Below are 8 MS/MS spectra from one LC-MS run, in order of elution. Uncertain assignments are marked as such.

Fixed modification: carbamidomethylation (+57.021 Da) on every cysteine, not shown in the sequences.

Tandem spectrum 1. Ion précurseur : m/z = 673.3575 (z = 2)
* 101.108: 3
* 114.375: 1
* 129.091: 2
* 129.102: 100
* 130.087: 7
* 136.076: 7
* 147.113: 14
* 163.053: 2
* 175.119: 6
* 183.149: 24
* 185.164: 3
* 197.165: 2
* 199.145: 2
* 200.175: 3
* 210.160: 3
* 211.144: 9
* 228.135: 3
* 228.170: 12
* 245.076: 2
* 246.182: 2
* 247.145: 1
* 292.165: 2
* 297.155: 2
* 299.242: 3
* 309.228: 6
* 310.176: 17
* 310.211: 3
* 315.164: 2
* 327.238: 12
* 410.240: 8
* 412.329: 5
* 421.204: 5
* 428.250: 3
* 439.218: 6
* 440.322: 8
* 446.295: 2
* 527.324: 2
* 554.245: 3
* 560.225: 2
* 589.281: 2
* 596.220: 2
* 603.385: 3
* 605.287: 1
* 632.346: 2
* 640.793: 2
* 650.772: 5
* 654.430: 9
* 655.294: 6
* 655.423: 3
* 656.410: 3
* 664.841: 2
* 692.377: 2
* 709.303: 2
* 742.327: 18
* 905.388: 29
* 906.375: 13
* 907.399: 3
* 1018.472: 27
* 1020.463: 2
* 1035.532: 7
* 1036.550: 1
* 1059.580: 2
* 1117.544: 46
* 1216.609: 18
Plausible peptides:
- KVVLYSTDEYK isolated at M+1, probability 99%
Organism: Psylliodes chrysocephalus
Annotated peaks: y(1) +K (147.113); y(2) +Y (310.176); y(3) +E (439.218); y(4) +D (554.245); y(5) +T (655.294); y(6) +S (742.327); y(7) +Y (905.388); y(8) +L (1018.472); y(9) +V (1117.544); y(10) +V (1216.609); b(2) +KV (228.170); b(3) +V (327.238); b(4) +L (440.322); b(5) +Y (603.385); b(9) (1035.532); y(1)-H2O (129.102); y(1)-NH3 (130.087); y(2)-H2O (292.165); y(3)-H2O (421.204); b(2)-H2O (210.160); b(2)-NH3 (211.144); b(3)-H2O (309.228); b(3)-NH3 (310.211); a(1) (101.108); a(2) (200.175); a(3) (299.242); a(4) (412.329); internal VV (199.145); internal DE (245.076); imm. Y (136.076)

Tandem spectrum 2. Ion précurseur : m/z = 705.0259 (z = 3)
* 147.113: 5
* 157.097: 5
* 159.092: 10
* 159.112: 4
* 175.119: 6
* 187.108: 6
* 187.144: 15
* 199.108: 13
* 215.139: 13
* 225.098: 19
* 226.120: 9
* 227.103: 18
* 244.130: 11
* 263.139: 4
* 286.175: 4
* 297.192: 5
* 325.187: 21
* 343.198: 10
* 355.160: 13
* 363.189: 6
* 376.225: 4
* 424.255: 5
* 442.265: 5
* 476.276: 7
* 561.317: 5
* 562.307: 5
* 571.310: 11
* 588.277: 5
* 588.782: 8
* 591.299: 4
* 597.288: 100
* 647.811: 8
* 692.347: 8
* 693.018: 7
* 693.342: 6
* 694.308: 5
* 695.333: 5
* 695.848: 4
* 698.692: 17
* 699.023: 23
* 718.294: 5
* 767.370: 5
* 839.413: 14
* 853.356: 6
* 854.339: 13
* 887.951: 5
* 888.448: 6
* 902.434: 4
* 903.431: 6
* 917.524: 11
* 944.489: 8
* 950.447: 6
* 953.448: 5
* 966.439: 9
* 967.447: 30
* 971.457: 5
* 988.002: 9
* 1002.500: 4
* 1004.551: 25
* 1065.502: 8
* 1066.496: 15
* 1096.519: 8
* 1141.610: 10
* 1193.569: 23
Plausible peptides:
- HSLTSGTTWHSGSLVWSLR isolated at M+1, probability 90%
Organism: Psylliodes chrysocephalus
Annotated peaks: y(1) +R (175.119); y(4) +WSL (561.317); y(8) (917.524); y(9) +S (1004.551); y(10) +H (1141.610); y(10)++ (571.310); y(16)++ (887.951); y(17)++ +L (944.489); y(18)++ +S (988.002); b(2) +HS (225.098); b(9) (971.457); y(10)-H2O++ (562.307); b(8)-H2O (767.370); b(9)-H2O (953.448); parent-H2O+++ (698.692); parent-NH3+++ (699.023); imm. W (159.092); y(16)++ iso1 (888.448)

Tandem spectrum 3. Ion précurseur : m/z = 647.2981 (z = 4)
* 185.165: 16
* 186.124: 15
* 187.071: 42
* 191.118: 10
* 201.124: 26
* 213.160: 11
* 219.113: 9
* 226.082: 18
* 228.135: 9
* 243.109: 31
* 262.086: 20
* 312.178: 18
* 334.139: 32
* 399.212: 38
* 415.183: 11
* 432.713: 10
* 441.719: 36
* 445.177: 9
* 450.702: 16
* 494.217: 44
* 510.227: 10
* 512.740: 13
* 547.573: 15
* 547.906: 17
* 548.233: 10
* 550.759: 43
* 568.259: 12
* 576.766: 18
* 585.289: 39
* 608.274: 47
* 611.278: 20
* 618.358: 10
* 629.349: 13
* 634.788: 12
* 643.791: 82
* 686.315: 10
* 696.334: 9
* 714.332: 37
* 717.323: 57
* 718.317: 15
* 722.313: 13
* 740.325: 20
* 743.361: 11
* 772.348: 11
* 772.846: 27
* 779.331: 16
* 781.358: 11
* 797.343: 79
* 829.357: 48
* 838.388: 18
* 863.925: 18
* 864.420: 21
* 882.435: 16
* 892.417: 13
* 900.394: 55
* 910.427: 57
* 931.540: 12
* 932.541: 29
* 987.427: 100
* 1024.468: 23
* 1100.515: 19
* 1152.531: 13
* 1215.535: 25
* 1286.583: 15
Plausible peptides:
- GEVSHTEGINQFADLSADEWSHR isolated at M+1, probability 99%
Organism: Psylliodes chrysocephalus
Annotated peaks: y(2) +HR (312.178); y(3) +S (399.212); y(4) +W (585.289); y(5) +E (714.332); y(6) +D (829.357); y(6)++ (415.183); y(7) +A (900.394); y(7)++ (450.702); y(8) +S (987.427); y(8)++ (494.217); y(9) +L (1100.515); y(9)++ (550.759); y(10) +D (1215.535); y(10)++ (608.274); y(11) +A (1286.583); y(11)++ (643.791); y(12)++ +F (717.323); y(13)++ +Q (781.358); b(2) +GE (187.071); b(5) +VSH (510.227); b(6) +T (611.278); b(7) +E (740.325); b(8) +G (797.343); b(9) +I (910.427); b(10) +N (1024.468); b(10)++ (512.740); b(11) +Q (1152.531); b(11)++ (576.766); y(4)-NH3 (568.259); y(11)-H2O++ (634.788); y(13)-H2O++ (772.348); y(13)-NH3++ (772.846); b(7)-H2O (722.313); b(8)-H2O (779.331); b(9)-H2O (892.417); a(9) (882.435); internal FA-CO (191.118); internal LS (201.124); internal FA (219.113); internal IN (228.135); internal NQ (243.109); internal FAD (334.139)

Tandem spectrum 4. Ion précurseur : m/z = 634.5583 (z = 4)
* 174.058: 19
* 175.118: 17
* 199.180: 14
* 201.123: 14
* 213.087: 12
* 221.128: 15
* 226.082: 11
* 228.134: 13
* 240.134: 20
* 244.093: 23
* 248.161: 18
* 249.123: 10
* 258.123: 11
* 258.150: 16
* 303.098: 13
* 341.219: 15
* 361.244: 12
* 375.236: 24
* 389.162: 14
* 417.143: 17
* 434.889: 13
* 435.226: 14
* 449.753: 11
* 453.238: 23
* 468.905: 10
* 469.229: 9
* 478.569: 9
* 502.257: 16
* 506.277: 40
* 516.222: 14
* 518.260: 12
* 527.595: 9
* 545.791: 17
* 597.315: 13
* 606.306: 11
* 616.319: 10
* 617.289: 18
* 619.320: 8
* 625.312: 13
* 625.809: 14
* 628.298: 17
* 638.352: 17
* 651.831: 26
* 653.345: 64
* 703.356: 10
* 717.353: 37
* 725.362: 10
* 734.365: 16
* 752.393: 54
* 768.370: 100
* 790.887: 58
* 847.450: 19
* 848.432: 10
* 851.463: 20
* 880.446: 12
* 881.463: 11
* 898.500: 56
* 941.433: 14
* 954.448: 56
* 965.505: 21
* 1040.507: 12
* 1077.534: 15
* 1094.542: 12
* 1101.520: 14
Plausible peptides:
- RNPQTHLKDPDMFWDFMSLR isolated at M+1, probability 99%
Organism: Psylliodes chrysocephalus
Annotated peaks: y(1) +R (175.118); y(3) +SL (375.236); y(4) +M (506.277); y(5) +F (653.345); y(6) +D (768.370); y(7) +W (954.448); y(8) +F (1101.520); b(5) (597.315); b(6) +H (734.365); b(7) +L (847.450); b(9)++ +KD (545.791); b(11)++ +PD (651.831); b(11)+++ (434.889); b(12)++ +M (717.353); b(12)+++ (478.569); b(13)++ +F (790.887); b(13)+++ (527.595); b(15)++ +WD (941.433); internal SL (201.123); internal DP (213.087); b(11)+++ iso1 (435.226)

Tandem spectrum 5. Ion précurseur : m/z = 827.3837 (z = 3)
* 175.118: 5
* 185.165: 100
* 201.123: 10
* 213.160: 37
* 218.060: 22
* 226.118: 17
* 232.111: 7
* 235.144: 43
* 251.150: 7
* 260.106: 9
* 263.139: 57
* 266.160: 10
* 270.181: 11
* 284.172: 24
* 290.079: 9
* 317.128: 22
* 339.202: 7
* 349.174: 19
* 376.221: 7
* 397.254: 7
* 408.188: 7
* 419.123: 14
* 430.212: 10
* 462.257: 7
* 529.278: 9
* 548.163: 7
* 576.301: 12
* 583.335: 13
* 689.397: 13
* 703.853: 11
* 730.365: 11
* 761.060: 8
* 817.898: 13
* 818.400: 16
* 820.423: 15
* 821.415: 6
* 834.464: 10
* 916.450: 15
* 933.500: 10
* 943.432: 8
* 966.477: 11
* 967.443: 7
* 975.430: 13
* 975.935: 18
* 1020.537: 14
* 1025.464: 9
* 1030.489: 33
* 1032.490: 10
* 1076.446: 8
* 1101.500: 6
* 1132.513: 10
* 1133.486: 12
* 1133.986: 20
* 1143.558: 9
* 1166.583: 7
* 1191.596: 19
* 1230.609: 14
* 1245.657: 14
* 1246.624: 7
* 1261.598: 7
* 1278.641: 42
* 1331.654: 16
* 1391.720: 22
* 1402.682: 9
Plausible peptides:
- LVGCVCEEEATSINWM[+15.9949]WLHK isolated at M+2, probability 99%
Organism: Psylliodes chrysocephalus
Annotated peaks: y(2) +HK (284.172); y(3) +L (397.254); y(4) +W (583.335); y(5) +M[+15.9949] (730.365); y(6) +W (916.450); y(7) +N (1030.489); y(9) +SI (1230.609); y(10) +T (1331.654); y(11) +A (1402.682); y(15)++ (975.430); y(18)++ +GCV (1133.486); b(2) +LV (213.160); b(3) +G (270.181); b(4) +C (430.212); b(5) +V (529.278); b(9) (1076.446); y(2)-H2O (266.160); y(15)-CH4SO++ (943.432); a(2) (185.165); internal VGC (317.128); internal CEE (419.123); internal CEEE (548.163); y(15)++ iso1 (975.935); y(18)++ iso1 (1133.986)

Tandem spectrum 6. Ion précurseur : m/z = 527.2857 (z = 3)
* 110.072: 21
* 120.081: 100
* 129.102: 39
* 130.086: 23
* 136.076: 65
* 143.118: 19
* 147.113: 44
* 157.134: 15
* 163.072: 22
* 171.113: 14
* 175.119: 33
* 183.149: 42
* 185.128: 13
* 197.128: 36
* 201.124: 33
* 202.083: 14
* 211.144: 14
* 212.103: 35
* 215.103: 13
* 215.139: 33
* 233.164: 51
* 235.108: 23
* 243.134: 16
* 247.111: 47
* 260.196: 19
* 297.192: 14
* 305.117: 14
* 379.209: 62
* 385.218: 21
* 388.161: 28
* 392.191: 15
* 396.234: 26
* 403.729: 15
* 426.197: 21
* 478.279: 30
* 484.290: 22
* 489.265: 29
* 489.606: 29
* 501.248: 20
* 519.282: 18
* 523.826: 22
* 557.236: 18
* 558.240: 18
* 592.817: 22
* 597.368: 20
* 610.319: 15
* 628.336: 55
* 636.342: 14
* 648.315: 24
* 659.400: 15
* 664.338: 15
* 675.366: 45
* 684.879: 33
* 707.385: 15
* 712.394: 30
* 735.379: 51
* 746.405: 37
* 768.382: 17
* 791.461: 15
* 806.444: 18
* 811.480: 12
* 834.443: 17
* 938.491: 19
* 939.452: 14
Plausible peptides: not identified

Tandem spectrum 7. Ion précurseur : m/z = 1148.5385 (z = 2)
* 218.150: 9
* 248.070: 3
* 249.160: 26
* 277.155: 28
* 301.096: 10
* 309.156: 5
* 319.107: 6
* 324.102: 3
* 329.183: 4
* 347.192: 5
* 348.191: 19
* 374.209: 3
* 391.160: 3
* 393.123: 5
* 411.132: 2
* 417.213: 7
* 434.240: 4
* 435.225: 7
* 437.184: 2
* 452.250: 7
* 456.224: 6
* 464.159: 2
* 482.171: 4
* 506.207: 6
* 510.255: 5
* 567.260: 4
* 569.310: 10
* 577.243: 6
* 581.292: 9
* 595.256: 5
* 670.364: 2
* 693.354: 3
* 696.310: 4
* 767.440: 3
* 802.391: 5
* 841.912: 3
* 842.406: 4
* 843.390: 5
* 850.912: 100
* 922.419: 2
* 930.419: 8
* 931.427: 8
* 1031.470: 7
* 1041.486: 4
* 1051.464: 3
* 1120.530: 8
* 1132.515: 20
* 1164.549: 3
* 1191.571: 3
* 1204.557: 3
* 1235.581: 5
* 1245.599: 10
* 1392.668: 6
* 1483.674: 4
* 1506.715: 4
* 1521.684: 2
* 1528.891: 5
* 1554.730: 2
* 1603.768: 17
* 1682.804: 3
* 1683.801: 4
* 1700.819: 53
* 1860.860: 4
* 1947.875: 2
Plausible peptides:
- YIASCPPNFITTSFDAYEAK isolated at M+1, probability 99%
Organism: Psylliodes chrysocephalus
Annotated peaks: y(2) +AK (218.150); y(3) +E (347.192); y(4) +Y (510.255); y(5) +A (581.292); y(7) +FD (843.390); y(8) +S (930.419); y(9) +T (1031.470); y(10) +T (1132.515); y(11) +I (1245.599); y(12) +F (1392.668); y(13) +N (1506.715); y(14) +P (1603.768); y(14)++ (802.391); y(15) +P (1700.819); y(15)++ (850.912); y(16) +C (1860.860); y(17) +S (1947.875); b(2) +YI (277.155); b(3) +A (348.191); b(4) +S (435.225); b(5) +C (595.256); y(3)-H2O (329.183); y(15)-H2O (1682.804); y(15)-NH3 (1683.801); y(15)-H2O++ (841.912); y(15)-NH3++ (842.406); y(16)-NH3++ (922.419); b(4)-H2O (417.213); b(5)-H2O (577.243); a(2) (249.160); a(5) (567.260); internal SC (248.070); internal ASC-H2O (301.096); internal PPN (309.156); internal ASC (319.107); internal PPNF (456.224); internal PPNFI (569.310); y(8) iso1 (931.427)

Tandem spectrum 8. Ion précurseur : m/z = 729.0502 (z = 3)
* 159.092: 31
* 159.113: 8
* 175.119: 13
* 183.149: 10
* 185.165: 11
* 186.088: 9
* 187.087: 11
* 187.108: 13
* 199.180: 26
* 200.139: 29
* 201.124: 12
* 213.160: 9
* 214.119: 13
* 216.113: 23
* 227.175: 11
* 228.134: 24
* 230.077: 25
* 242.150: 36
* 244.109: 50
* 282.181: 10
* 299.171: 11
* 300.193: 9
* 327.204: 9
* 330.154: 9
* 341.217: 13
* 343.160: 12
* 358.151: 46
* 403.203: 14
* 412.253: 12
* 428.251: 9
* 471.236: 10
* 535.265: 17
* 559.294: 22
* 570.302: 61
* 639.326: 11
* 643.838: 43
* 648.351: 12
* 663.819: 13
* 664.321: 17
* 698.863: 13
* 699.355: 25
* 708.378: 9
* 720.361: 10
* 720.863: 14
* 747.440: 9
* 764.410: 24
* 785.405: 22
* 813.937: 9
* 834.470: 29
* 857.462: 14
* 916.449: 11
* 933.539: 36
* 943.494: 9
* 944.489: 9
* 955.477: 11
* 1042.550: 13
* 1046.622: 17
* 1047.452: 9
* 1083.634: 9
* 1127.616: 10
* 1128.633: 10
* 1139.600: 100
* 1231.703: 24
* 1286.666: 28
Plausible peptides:
- GWNLSVLQFPSGIHICVTR isolated at M+1, probability 99%
Organism: Psylliodes chrysocephalus
Annotated peaks: y(1) +R (175.119); y(4) +CVT (535.265); y(5) +I (648.351); y(6) +H (785.405); y(9) +SGI (1042.550); y(10) +P (1139.600); y(10)++ (570.302); y(11)++ +F (643.838); y(13)++ +LQ (764.410); y(14)++ +V (813.937); y(15)++ +S (857.462); b(2) +GW (244.109); b(3) +N (358.151); b(4) +L (471.236); b(12) (1286.666); y(12)-H2O++ (698.863); y(12)-NH3++ (699.355); b(6)-H2O (639.326); a(2) (216.113); a(3) (330.154); internal SV-CO (159.113); internal VL-CO (185.165); internal SV (187.108); internal NL-CO (200.139); internal LS (201.124); internal VL (213.160); internal NL (228.134); internal LQ (242.150); internal LSV-H2O (282.181); internal LSV (300.193); internal VLQ (341.217); internal SVLQ (428.251); imm. W (159.092)

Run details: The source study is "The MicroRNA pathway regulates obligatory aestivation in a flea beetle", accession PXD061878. The sample originates from Psylliodes chrysocephalus. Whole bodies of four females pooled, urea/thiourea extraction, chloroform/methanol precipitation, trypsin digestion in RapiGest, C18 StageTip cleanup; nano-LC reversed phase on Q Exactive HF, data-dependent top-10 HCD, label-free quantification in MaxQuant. Sample conditions: material: whole body, adult females (pool of 4). Proteins were cut into peptides with trypsin. Precursors were fragmented using HCD.